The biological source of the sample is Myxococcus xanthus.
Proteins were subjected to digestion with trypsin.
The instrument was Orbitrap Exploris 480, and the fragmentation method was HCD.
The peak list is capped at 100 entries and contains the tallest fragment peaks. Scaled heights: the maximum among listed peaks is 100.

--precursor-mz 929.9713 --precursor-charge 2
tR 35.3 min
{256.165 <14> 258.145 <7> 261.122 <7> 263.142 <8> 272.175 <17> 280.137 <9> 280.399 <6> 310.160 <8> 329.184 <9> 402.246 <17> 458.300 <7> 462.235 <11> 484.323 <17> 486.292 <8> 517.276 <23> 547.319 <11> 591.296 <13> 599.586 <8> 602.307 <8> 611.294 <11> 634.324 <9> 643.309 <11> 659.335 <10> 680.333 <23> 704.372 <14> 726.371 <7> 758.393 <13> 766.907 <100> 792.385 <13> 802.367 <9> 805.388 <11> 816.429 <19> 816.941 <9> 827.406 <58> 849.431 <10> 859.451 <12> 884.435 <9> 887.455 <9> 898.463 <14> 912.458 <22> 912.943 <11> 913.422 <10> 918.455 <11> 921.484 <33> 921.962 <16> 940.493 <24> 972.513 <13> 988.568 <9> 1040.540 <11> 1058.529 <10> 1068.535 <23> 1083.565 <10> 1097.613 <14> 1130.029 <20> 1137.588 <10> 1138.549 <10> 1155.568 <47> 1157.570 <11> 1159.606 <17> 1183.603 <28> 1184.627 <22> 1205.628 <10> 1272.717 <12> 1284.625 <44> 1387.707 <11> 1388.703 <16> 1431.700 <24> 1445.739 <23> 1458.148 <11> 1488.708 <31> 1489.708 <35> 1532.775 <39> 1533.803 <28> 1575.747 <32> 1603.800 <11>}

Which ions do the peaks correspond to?
- 402.246: y3 +NLR
- 517.276: y4 +D
- 680.333: y5 +Y
- 827.406: y6 +F
- 940.493: y7 +I
- 1068.535: y8 +Q
- 1155.568: y9 +S
- 1284.625: y10 +E
- 1431.700: y11 +F
- 1488.708: y12 +G
- 1575.747: y13 +S
- 704.372: b7
- 1137.588: y9-H2O
- 1138.549: y9-NH3
- 258.145: int. GLS
- 329.184: int. SQI
- 1489.708: y12 13C

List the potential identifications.
LGLSGFESQIFYDNLR
How sure: 0.99